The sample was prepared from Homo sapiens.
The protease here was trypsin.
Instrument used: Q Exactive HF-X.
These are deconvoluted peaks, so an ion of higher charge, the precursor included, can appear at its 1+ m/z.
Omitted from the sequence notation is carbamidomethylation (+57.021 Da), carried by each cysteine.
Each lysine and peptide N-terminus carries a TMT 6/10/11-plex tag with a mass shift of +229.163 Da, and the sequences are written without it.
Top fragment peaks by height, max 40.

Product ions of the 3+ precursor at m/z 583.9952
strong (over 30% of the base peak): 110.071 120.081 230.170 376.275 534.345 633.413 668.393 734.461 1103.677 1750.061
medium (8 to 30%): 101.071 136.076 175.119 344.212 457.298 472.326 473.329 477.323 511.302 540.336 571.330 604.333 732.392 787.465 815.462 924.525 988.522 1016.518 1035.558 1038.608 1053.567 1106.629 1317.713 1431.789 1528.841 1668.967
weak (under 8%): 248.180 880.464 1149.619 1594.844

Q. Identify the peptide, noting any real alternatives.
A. NLM(ox)QFHTVGTK
Estimated confidence: 99%

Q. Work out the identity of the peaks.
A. 110.071 -> imm(H), 230.170 -> tag ion, 534.345 -> y3, 376.275 -> y1, 734.461 -> y5, 633.413 -> y4, 668.393 -> b4-CH4SO, 120.081 -> imm(F), 815.462 -> b5-CH4SO, 540.336 -> b3-CH4SO, 457.298 -> b2, 732.392 -> b4, 988.522 -> a6, 604.333 -> b3, 1053.567 -> b7-CH4SO, 477.323 -> y2, 344.212 -> b1, 101.071 -> imm(Q), 1016.518 -> b6

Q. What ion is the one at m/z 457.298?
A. The annotation at m/z 457.298 is b2, which stands for the first 2 residues (NL), charge 1+.

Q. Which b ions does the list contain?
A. b1, b2, b3, b4 and b6.

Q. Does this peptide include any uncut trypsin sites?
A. There are none.

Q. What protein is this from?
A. ATP-dependent RNA helicase DHX30 (DHX30, Q7L2E3), residues 264 to 274.